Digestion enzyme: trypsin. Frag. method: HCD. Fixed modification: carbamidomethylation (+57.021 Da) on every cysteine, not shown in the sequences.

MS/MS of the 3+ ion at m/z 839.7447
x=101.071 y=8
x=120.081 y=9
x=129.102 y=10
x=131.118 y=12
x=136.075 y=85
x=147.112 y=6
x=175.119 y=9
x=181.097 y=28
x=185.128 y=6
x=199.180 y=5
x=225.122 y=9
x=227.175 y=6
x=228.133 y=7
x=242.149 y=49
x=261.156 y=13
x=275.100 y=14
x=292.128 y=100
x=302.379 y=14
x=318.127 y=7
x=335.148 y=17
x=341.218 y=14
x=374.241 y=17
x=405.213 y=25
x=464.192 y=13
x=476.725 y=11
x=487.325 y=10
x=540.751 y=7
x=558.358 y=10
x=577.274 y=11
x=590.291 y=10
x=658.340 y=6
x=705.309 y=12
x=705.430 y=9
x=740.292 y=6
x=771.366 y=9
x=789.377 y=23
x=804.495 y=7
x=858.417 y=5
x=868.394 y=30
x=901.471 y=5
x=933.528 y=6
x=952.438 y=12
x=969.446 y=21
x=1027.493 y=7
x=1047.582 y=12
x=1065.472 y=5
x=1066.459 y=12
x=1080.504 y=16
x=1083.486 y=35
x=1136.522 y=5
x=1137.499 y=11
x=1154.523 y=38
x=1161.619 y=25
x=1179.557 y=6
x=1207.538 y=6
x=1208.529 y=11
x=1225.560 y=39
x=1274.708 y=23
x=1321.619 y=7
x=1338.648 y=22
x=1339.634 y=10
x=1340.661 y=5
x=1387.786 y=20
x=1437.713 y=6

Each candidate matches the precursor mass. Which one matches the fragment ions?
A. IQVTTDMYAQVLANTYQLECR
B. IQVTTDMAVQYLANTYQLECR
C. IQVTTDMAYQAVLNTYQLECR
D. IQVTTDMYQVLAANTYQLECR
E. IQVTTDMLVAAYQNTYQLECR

Select D (IQVTTDMYQVLAANTYQLECR).

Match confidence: 99%
Marked peaks: y1 at 175.119, y2 at 335.148, y3 at 464.192, y4 at 577.274, y6 at 868.394, y7 at 969.446, y8 at 1083.486, y9 at 1154.523, y10 at 1225.560, y11 at 1338.648, y12 at 1437.713, b2 at 242.149, b3 at 341.218, b6 at 658.340, b7 at 789.377, b8 at 952.438, b9 at 1080.504, b10 at 1179.557, y2-NH3 at 318.127, y8-H2O at 1065.472, y8-NH3 at 1066.459, y9-H2O at 1136.522, y9-NH3 at 1137.499, y10-H2O at 1207.538, y10-NH3 at 1208.529, y11-NH3 at 1321.619, b2-NH3 at 225.122, b7-H2O at 771.366, int(LA) at 185.128, int(QV) at 228.133, imm(Q) at 101.071, imm(Y) at 136.075, y11 M+1 at 1339.634
Probably mixed in: YQILNNEVFAILNK/2 at m/z 839.96, with y1 at 147.112, y2 at 261.156, b2 at 292.128, y3 at 374.241, b3 at 405.213, y4 at 487.325, y5 at 558.358, y6 at 705.430, y7 at 804.495, y8 at 933.528, y9 at 1047.582, y10 at 1161.619, y11 at 1274.708, y12 at 1387.786